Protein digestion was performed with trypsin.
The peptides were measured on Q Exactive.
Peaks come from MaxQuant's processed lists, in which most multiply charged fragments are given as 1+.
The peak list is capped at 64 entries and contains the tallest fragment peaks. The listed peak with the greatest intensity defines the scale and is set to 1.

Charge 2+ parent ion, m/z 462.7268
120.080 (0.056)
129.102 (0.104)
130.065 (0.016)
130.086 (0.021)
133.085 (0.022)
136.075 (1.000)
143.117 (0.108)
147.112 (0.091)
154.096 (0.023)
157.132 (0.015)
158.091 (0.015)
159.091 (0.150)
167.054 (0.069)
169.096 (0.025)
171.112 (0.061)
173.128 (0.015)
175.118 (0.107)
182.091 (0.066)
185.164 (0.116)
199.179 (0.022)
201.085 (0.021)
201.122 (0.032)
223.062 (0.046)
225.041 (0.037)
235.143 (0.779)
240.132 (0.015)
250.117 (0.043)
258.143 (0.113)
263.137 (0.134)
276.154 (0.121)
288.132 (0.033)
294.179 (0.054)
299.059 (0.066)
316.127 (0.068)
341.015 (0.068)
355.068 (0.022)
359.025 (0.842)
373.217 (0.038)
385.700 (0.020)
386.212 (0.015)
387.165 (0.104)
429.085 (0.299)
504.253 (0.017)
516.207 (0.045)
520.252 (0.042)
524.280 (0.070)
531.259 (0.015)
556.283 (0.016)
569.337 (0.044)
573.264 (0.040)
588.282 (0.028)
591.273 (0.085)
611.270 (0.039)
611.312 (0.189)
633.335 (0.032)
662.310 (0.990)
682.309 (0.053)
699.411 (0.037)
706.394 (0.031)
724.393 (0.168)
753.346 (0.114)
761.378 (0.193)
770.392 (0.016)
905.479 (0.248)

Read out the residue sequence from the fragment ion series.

With m/z 462.7268 and charge 2+, the precursor has a neutral mass of 923.439 Da.

y ladder, read from the C-terminal end, beginning with water plus a proton (19.018):
y1 147.112: +128.094 = K
y2 276.154: +129.042 = E
y4 591.273: +315.119 = a gap consistent with E + W
y5 662.310: +71.037 = A
y6 761.378: +99.068 = V
From the end of the y ladder to the whole peptide (MH+): 163.07 = Y

These singly charged ions give only part of the sequence: YVA<315.119>EK.

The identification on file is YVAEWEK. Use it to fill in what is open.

315.119 Da is EW, whose residues add up to 315.122.
Total: 923.439 Da calculated, 923.439 Da from the precursor.

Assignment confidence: confident, 99%
Marked peaks: 136.075 (imm Y), 662.310 (y5), 235.143 (a2), 761.378 (y6), 159.091 (imm W), 263.137 (b2), 276.154 (y2), 258.143 (y2-H2O), 143.117 (int. VA-CO), 387.165 (int. AEW), 129.102 (y1-H2O), 147.112 (y1), 591.273 (y4), 316.127 (int. EW), 171.112 (int. VA), 516.207 (int. AEWE), 573.264 (y4-H2O), 288.132 (int. EW-CO), 201.085 (int. AE), 130.086 (y1-NH3)